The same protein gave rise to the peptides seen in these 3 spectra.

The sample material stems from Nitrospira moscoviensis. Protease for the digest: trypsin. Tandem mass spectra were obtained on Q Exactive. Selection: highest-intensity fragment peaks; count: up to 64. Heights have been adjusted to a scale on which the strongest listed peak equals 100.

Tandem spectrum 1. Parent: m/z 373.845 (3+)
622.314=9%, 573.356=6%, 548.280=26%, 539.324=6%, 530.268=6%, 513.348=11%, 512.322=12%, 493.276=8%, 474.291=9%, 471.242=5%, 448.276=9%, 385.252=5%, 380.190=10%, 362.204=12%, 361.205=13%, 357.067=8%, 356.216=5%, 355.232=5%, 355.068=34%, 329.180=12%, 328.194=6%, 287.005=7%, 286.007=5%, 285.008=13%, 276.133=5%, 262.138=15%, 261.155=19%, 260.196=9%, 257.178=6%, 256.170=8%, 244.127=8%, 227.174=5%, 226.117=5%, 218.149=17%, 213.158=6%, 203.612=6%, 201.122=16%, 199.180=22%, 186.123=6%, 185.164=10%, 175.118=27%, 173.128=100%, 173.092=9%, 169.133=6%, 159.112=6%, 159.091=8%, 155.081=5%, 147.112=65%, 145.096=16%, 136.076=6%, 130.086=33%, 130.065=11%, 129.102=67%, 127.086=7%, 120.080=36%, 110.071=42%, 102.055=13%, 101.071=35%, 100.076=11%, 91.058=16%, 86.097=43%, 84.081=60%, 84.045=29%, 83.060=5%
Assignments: y1 +K = 147.112, y2 +A = 218.149, y4 +FQ = 493.276, y5 +E = 622.314, y6 2+ +H = 380.190, y1-H2O = 129.102, y1-NH3 = 130.086, y2-NH3 = 201.122, y3-H2O = 328.194, y3-NH3 = 329.180, immonium E-H2O = 84.045, immonium K-NH3 = 84.081, immonium Q = 101.071, immonium E = 102.055, immonium H = 110.071, immonium F = 120.080
Candidates, best first:
* M(+15.99)NVHEFQAK | very strong, 99%

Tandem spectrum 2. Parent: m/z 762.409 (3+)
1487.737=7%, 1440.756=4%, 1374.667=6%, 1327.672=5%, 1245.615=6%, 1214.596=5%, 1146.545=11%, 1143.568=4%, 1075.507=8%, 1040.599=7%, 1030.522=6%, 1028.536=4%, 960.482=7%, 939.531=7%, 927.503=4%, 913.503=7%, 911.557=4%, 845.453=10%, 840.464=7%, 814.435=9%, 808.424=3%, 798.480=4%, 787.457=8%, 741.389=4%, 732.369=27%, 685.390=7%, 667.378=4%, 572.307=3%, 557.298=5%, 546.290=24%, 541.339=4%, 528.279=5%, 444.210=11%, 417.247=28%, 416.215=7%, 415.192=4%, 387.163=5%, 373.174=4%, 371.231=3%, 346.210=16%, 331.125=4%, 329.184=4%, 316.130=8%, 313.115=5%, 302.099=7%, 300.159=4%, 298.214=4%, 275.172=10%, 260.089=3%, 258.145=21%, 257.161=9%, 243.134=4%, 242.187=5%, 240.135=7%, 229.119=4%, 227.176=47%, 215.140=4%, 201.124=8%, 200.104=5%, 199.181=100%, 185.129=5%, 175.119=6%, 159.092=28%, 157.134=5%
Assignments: y2 +QK = 275.172, y3 +A = 346.210, y4 +A = 417.247, y5 +E = 546.290, y6 +W = 732.369, y7 +L = 845.453, y8 +D = 960.482, y9 +D = 1075.507, y10 +A = 1146.545, y11 +V = 1245.615, y12 +E = 1374.667, y13 +L = 1487.737, y14 2+ +K = 808.424, b2 +LL = 227.176, b3 +A = 298.214, b6 +DSG = 557.298, b8 +LK = 798.480, b9 +L = 911.557, b10 +E = 1040.599, b14 = 1440.756, y2-H2O = 257.161, y2-NH3 = 258.145, y3-NH3 = 329.184, y5-H2O = 528.279, a2 = 199.181, int. LA-CO = 157.134, int. LA = 185.129, int. AQ = 200.104, int. EV-CO = 201.124, int. LE-CO = 215.140, int. EV = 229.119, int. LK = 242.187, int. LE = 243.134, int. DSG = 260.089, int. ADD = 302.099, int. WE = 316.130, int. ADSG = 331.125, int. KLE = 371.231, int. DSGL = 373.174, immonium W = 159.092
Candidates, best first:
* LLADSGLKLEVADDLWEAAQK | very strong, 99%

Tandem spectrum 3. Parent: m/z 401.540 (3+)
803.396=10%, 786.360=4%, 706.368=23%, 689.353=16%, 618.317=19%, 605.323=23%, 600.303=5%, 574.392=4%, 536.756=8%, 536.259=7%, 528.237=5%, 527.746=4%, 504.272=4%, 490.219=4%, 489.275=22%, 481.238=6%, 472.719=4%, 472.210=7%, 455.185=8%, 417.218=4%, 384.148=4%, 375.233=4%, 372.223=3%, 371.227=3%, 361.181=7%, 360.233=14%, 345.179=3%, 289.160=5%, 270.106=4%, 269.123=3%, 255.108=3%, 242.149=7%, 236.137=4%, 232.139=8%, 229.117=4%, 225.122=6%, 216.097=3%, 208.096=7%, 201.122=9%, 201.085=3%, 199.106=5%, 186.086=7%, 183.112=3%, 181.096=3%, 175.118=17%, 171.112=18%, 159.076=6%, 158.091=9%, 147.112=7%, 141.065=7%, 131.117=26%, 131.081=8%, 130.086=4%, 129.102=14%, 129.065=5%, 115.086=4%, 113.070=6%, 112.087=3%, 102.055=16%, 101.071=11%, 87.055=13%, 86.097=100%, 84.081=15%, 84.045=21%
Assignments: y1 +K = 147.112, y3 +GR = 360.233, y4 +E = 489.275, y5 +E = 618.317, y6 +A = 689.353, y6 2+ = 345.179, y7 +N = 803.396, y9 2+ +GT = 481.238, b2 +LQ = 242.149, y1-H2O = 129.102, y1-NH3 = 130.086, y4-H2O 2+ = 236.137, y5-H2O = 600.303, y9-NH3 2+ = 472.719, y10-H2O 2+ = 536.259, y10-NH3 2+ = 536.756, b2-NH3 = 225.122, int. EEGR = 472.210, immonium E-H2O = 84.045, immonium K-NH3 = 84.081, immonium L/I = 86.097, immonium N = 87.055, immonium Q = 101.071, immonium E = 102.055, immonium R-NH3 = 112.087
Candidates, best first:
* LQGTNAEEGRK | very strong, 99%

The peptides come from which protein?
Succinate--CoA ligase [ADP-forming] subunit beta (sucC, A0A0K2G945).

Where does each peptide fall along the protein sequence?
MNVHEFQAK (1-9), LQGTNAEEGRK (352-362), LLADSGLKLEVADDLWEAAQK (363-383).

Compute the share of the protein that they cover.
They account for 41 of the protein's 392 residues (10%).